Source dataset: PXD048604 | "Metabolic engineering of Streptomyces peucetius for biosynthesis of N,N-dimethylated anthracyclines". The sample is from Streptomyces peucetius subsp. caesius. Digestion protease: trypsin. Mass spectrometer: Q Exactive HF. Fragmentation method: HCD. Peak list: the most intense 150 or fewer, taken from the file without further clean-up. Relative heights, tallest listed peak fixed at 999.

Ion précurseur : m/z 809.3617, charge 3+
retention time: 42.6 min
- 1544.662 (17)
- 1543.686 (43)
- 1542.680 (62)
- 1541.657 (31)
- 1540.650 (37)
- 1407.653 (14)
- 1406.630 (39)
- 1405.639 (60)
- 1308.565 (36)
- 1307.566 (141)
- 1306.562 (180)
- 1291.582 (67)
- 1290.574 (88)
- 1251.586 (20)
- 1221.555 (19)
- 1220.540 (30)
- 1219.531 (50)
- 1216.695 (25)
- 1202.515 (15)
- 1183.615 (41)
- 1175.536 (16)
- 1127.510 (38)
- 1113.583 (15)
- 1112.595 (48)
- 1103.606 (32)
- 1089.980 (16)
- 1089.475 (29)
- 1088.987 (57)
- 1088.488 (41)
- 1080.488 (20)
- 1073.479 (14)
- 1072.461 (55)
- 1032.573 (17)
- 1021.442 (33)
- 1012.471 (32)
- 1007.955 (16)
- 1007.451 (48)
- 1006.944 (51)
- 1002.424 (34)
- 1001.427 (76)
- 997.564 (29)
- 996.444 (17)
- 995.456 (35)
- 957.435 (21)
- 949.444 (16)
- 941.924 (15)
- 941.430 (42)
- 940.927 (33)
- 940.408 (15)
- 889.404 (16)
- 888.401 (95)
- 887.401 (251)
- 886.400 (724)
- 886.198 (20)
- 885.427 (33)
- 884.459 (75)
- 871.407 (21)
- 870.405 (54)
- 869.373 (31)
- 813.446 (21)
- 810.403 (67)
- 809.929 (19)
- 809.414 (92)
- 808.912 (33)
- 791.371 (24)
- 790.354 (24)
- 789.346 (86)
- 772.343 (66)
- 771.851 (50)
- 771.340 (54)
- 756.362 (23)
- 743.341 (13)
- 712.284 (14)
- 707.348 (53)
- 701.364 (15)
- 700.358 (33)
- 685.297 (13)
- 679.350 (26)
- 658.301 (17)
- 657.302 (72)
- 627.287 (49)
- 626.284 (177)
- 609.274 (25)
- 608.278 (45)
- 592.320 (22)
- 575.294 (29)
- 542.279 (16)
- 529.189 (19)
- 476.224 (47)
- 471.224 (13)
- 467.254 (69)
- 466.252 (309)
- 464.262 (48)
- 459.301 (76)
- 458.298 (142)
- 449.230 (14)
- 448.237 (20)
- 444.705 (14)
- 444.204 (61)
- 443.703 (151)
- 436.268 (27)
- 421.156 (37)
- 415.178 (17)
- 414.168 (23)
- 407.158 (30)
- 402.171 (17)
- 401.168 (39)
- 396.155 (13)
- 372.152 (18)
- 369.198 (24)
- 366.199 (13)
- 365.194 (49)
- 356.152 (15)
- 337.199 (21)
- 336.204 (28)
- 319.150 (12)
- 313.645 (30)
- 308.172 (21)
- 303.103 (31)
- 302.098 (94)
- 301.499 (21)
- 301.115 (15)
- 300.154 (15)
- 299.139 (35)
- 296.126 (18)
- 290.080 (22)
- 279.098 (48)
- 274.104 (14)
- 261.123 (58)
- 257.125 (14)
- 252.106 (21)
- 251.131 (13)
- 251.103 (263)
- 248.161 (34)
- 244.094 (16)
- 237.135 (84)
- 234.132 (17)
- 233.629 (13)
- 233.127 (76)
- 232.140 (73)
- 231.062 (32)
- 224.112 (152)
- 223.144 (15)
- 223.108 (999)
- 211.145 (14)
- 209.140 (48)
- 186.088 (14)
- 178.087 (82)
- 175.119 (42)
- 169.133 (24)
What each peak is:
175.119	y1
186.088	internal QG
209.140	internal VH-CO
223.108	a2
224.112	a2+i
232.140	y2
233.127	internal PY-CO
234.132	internal PY-CO+i
237.135	internal VH
244.094	internal DQ
251.103	b2
252.106	b2+i
257.125	internal QGA
261.123	internal PY
279.098	internal YD
301.115	internal DQG
308.172	internal AVH
313.645	y5²⁺
336.204	internal VHV
365.194	internal GAVH
366.199	internal GAVH+i
369.198	y3
372.152	internal DQGA
396.155	b3-H2O
407.158	internal YDQ
414.168	b3
421.156	internal PYC[Carbamidomethyl]
443.703	y7²⁺
444.204	y7²⁺+i
444.705	y7²⁺+2i
449.230	y4-NH3
466.252	y4
467.254	y4+i
529.189	b4
626.284	y5
627.287	y5+i
712.284	internal PYC[Carbamidomethyl]PHG
789.346	y6
790.354	y6+i
869.373	y7-NH3
886.400	y7
887.401	y7+i
888.401	y7+2i
889.404	y7+3i
940.927	y17-NH3²⁺
941.430	y17-NH3²⁺+i
941.924	y17-NH3²⁺+2i
949.444	y17²⁺
1001.427	y8
1002.424	y8+i
1021.442	b9
1072.461	y9
1088.488	y19²⁺
1088.987	y19²⁺+i
1202.515	y10-NH3
1219.531	y10
1220.540	y10+i
1306.562	y11
1307.566	y11+i
1308.565	y11+2i
1405.639	y12
1542.680	y13
1543.686	y13+i
ID: SYYDQGAVHVSFADPYC[Carbamidomethyl]PHGR
Estimated confidence: high, 99%
Competing matches: nothing close
Theoretical neutral mass: 2425.0546 Da | Mass error: +3.6 ppm | Matched intensity: 65% | Bond coverage: 16 of 20 | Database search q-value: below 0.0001 | Neutral mass: 2425.063 Da | Residues whose order the peaks leave open: S1-Y2, Q5-V8